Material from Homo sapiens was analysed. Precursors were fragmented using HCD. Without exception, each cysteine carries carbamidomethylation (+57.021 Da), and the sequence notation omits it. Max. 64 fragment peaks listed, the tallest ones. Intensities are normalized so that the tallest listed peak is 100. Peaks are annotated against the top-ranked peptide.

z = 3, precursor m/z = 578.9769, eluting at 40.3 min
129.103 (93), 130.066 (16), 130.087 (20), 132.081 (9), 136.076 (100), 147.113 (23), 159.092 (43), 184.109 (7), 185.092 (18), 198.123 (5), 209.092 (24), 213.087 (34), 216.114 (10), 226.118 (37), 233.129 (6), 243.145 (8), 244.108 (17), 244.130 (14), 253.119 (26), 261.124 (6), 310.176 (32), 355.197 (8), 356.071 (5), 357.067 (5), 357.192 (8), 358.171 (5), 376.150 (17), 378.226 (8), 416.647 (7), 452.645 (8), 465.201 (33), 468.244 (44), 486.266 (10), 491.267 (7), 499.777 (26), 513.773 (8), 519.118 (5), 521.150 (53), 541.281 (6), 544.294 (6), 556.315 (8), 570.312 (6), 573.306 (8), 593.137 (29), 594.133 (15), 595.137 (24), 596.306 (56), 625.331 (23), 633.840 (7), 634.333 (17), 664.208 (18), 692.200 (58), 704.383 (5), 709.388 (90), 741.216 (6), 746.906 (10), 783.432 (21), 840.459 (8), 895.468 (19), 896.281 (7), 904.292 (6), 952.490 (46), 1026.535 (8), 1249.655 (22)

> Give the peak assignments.
y1-H2O at 129.10, y1-NH3 at 130.09, imm. Y at 136.08, y1 at 147.11, imm. W at 159.09, internal PS at 185.09, internal GW-CO at 216.11, internal NK at 243.15, internal GW at 244.11, y2 at 310.18, y6++ at 355.20, internal LGW at 357.19, y4 at 468.24, b9++ at 513.77, b10++ at 570.31, precursor-NH3+++ at 573.31, y5 at 596.31, y11++ at 625.33, b13-H2O++ at 704.38, y6 at 709.39, b7 at 783.43, b8 at 840.46, y7 at 895.47, y8 at 952.49, b9 at 1026.54, y11 at 1249.66

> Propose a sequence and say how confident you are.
{"SRNKPSLGWLQSAYK": "probable"}

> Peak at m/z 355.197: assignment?
Ion y6++ is the peak at m/z 355.197: the last 6 residues (LQSAYK), charge 2+.

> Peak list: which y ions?
y1, y2, y4, y5, y6, y7, y8 and y11.

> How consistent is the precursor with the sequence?
The theoretical m/z is 578.9810, which gives an error of -7.2 ppm.

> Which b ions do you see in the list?
b7, b8, b9 and b10.